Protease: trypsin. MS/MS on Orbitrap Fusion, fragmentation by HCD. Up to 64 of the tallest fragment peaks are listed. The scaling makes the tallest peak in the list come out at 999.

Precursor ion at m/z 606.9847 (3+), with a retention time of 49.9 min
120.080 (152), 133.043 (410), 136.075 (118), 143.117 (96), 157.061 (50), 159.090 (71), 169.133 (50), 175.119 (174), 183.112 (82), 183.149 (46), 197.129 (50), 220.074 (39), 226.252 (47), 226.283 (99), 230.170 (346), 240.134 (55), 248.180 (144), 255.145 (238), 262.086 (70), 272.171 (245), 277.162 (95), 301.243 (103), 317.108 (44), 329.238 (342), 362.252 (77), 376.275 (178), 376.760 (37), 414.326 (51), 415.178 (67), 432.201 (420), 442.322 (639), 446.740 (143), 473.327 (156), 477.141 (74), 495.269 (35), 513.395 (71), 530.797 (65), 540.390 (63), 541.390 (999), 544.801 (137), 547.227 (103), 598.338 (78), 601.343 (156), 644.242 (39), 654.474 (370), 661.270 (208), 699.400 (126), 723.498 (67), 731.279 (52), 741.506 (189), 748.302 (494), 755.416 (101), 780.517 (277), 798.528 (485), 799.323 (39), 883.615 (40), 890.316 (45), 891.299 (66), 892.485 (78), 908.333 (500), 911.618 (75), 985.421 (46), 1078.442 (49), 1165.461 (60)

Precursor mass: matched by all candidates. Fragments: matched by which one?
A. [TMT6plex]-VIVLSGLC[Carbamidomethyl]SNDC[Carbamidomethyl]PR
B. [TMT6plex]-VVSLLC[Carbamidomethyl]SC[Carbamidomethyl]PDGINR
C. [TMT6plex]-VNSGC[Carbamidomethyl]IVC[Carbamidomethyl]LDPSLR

Choice A ([TMT6plex]-VIVLSGLC[Carbamidomethyl]SNDC[Carbamidomethyl]PR). Per candidate, the matched b and y ions number 16 for A, 4 for B and 2 for C.

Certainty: 99%
Peak assignments: 133.04 imm(C(cam)) | 175.12 y1 | 230.17 cleaved tag | 255.15 y2-NH3 | 272.17 y2 | 301.24 a1 | 317.11 int SND | 329.24 b1 | 414.33 a2 | 415.18 y3-NH3 | 432.20 y3 | 442.32 b2 | 477.14 int C[Carbamidomethyl]SND | 513.40 a3 | 541.39 b3 | 547.23 y4 | 644.24 y5-NH3 | 654.47 b4 | 661.27 y5 | 723.50 b5-H2O | 731.28 y6-NH3 | 741.51 b5 | 748.30 y6 | 780.52 b6-H2O | 798.53 b6 | 883.62 a7 | 890.32 y7-H2O | 891.30 y7-NH3 | 908.33 y7 | 911.62 b7 | 1078.44 y9 | 1165.46 y10